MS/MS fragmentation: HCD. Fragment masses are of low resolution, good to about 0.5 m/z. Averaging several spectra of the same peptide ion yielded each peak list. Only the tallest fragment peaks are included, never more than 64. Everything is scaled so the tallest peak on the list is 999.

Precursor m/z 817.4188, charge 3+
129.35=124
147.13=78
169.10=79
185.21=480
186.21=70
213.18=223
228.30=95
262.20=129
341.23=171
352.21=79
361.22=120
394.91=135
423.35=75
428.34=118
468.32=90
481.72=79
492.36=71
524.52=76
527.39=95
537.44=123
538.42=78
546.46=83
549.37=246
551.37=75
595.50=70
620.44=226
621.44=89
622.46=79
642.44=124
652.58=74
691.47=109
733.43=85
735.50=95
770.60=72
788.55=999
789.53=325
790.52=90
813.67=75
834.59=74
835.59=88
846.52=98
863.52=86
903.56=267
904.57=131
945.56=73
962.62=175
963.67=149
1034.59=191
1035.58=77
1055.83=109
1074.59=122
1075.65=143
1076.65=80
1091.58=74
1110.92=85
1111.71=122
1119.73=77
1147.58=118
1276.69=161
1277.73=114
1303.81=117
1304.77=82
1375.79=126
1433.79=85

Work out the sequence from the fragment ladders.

The uncharged mass of the precursor at m/z 817.4188 (3+) is 2449.235 Da.

y ladder (C-terminus first), start = water + proton (19.018):
y1 147.13: +128.11 = K/Q
y2 262.20: +115.07 = D
y3 361.22: +99.02 = V
y4 492.36: +131.14 = M
y5 549.37: +57.01 = G
y6 620.44: +71.07 = A
y7 691.47: +71.03 = A
y8 788.55: +97.08 = P
y9 903.56: +115.01 = D
y10 1034.59: +131.03 = M
y11 1147.58: +112.99 = L/I
y12 1276.69: +129.11 = E
y13 1375.79: +99.10 = V
Subtract the last y ion from the whole peptide (MH+): 1074.45 = a gap of unknown composition

The b ladder begins at 1.007 (a proton) and is read from the N-terminus:
b2 213.18: +212.17 = a mass that would fit D + P, or L/I + V
b3 341.23: +128.05 = K/Q
b 527.39: +186.16 = a mass that would fit W, or A + D, or E + G, or S + V
b 1075.65: +548.26 = a gap of unknown composition
b 1303.81: +228.16 = a mass that would fit D + L/I, or E + V, or M + P, or N + N

Partial sequence: <212.17>(K/Q)<186.16><548.26>VELMDPAAGMVD(K/Q). I and L are not distinguished.

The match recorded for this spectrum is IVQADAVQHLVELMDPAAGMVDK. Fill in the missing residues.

212.17 = IV (calculated 212.152)
186.16 = AD (calculated 186.064)
548.26 = AVQHL (calculated 548.307)
Peptide mass: 2449.235 Da (calculated).

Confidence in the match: confident
Annotated peaks: 147.13 = y1 | 262.20 = y2 | 361.22 = y3 | 492.36 = y4 | 549.37 = y5 | 620.44 = y6 | 691.47 = y7 | 788.55 = y8 | 394.91 = y8++ | 903.56 = y9 | 1034.59 = y10 | 1147.58 = y11 | 1276.69 = y12 | 1375.79 = y13 | 813.67 = y15++ | 642.44 = y18+++ | 1055.83 = y20++ | 1119.73 = y21++ | 213.18 = b2 | 341.23 = b3 | 527.39 = b5 | 481.72 = b9++ | 1075.65 = b10 | 1303.81 = b12 | 652.58 = b12++ | 770.60 = y8-H2O | 945.56 = b9-NH3 | 185.21 = a2 | 962.62 = b9 or y18++ | 621.44 = y6 isotope | 789.53 = y8 isotope | 904.57 = y9 isotope | 1035.58 = y10 isotope | 1076.65 = b10 isotope | 1277.73 = y12 isotope | 1304.77 = b12 isotope